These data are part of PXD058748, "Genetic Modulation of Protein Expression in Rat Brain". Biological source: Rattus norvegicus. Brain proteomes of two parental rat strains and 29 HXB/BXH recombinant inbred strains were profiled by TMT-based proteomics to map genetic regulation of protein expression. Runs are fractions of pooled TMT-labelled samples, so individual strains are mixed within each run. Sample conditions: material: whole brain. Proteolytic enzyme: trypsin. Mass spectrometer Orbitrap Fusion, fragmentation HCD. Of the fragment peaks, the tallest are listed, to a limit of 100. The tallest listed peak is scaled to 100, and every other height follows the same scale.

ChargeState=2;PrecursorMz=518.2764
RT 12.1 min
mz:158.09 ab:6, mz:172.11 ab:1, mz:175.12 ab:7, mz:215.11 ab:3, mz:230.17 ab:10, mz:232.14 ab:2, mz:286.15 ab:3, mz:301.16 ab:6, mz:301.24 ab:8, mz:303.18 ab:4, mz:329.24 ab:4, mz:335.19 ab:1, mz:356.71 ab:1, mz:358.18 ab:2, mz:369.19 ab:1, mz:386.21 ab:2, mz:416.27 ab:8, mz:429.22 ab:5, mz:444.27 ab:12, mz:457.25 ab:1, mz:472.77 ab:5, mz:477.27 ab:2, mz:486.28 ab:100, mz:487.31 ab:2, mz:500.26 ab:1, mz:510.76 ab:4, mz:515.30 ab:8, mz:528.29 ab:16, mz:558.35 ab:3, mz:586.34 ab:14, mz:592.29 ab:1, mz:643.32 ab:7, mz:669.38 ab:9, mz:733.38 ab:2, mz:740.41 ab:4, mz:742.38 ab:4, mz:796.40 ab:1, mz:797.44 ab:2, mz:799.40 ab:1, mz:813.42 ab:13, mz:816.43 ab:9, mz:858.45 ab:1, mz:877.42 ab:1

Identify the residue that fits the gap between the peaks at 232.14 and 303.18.
They sit 71.04 apart, and that matches alanine (A) (residue mass 71.04).

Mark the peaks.
158.09: y1-NH3+, 175.12: y1+, 215.11: y2-NH3+, 230.17: cleaved tag, 232.14: y2+, 286.15: y3-NH3+, 301.24: a1+, 303.18: y3+, 329.24: b1+, 386.21: y4-CH4SO+, 416.27: a2+, 444.27: b2+, 457.25: y5-CH4SO+, 486.28: precursor-CH4SO++, 487.31: a3+, 515.30: b3+, 528.29: y6-CH4SO+, 558.35: a4+, 586.34: b4+, 592.29: y6+, 643.32: y7-CH4SO+, 669.38: b5-CH4SO+, 733.38: b5+, 740.41: b6-CH4SO+, 797.44: b7-CH4SO+

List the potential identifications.
(+229.16)-VDAAM(+15.99)AGR (very high, 99%)